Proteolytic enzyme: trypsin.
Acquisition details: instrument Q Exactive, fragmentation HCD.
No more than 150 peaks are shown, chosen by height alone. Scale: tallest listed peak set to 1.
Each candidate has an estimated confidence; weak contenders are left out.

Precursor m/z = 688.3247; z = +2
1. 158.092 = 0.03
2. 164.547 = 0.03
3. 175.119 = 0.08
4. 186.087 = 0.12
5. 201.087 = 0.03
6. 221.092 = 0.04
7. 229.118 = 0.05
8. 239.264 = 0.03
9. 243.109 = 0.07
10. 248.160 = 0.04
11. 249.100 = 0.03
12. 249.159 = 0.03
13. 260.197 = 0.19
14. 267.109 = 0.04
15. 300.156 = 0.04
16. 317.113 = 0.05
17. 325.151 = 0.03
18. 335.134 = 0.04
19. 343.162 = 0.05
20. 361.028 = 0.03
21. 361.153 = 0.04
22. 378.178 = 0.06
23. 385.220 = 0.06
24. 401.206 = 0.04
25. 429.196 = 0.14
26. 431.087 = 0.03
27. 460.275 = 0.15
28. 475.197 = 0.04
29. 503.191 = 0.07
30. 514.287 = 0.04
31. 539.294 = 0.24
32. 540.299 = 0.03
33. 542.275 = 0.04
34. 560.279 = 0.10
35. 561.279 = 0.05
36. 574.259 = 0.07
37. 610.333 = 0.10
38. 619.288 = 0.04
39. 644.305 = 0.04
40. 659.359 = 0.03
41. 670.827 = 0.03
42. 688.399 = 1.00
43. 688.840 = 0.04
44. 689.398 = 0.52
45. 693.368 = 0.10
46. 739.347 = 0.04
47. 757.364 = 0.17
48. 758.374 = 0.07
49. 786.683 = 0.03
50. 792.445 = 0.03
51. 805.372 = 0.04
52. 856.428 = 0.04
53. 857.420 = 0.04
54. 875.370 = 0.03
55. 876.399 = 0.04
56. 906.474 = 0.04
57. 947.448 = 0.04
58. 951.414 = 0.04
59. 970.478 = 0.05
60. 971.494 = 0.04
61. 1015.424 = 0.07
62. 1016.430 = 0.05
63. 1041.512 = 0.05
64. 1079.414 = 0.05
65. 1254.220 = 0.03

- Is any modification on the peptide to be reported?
  Yes, list oxidation on M8.

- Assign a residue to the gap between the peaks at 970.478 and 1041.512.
  The difference is 71.034, which corresponds to alanine (A), residue mass 71.037.

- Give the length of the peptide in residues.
  Its length is 14 residues.

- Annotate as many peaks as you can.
  248.160 is y2; 385.220 is y3; 539.294 is y5; 610.333 is y6; 757.364 is y7; 856.428 is y8; 970.478 is y9; 1041.512 is y10; 221.092 is b2; 335.134 is b4; 619.288 is b7; 693.368 is y7-CH4SO; 739.347 is y7-H2O; 906.474 is y9-CH4SO; 503.191 is b6-NH3; 186.087 is int GGA; 243.109 is int GAN; 361.153 is int NVM[Oxidation]; 540.299 is y5 M+1; 758.374 is y7 M+1

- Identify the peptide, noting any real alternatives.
  YGGGANVM[Oxidation]APGHTK - 99%

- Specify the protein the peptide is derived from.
  Aquaporin PIP2-4 (LOC104229290, A0A1U7WNQ1, Nicotiana sylvestris), residues 156 to 169; number of other genes with the same peptide: 1.

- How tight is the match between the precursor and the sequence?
  Calc. m/z 688.3248, error -0.1 ppm.